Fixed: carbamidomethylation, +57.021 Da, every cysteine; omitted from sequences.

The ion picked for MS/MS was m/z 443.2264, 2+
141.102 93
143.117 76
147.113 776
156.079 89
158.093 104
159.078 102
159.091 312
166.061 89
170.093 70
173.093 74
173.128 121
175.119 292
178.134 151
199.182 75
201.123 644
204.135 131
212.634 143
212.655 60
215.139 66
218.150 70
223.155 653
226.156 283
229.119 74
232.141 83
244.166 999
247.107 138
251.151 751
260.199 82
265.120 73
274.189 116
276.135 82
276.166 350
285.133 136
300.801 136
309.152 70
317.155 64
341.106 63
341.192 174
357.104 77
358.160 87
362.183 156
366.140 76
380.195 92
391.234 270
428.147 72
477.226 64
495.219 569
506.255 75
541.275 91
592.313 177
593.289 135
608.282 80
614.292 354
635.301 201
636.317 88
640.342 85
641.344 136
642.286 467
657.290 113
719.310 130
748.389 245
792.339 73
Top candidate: HLEDFPK [99%]
PTMs: none; Elemental formula: C41H60N10O12; Calculated mass: 884.4392 Da; Error: -1.1 ppm; Share of listed intensity explained: 51%; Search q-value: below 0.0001; Protein match: Small ribosomal subunit protein mS31 (Mrps31, B0BN56); Organism: Rattus norvegicus; Measured neutral mass: 884.438 Da; Order not fixed by the main ion series: none
Assigned peaks:
- 147.113: y(1)
- 223.155: a(2)
- 226.156: y(2)-H2O
- 244.166: y(2)
- 251.151: b(2)
- 309.152: y(5)-H2O 2+
- 358.160: internal-LED
- 362.183: b(3)-H2O
- 380.195: b(3)
- 391.234: y(3)
- 495.219: b(4)
- 506.255: y(4)
- 614.292: a(5)
- 635.301: y(5)
- 642.286: b(5)
- 748.389: y(6)

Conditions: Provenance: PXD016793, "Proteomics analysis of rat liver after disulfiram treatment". Material from Rattus norvegicus was analysed. The sample: strain: Sprague-Dawley; material: liver; treatment: disulfiram; dose: 100 mg/kg body weight; medium: standard diet; time: 12 weeks. Cleaved with trypsin. The mass spectrometer used was Q Exactive, with HCD as the fragmentation method.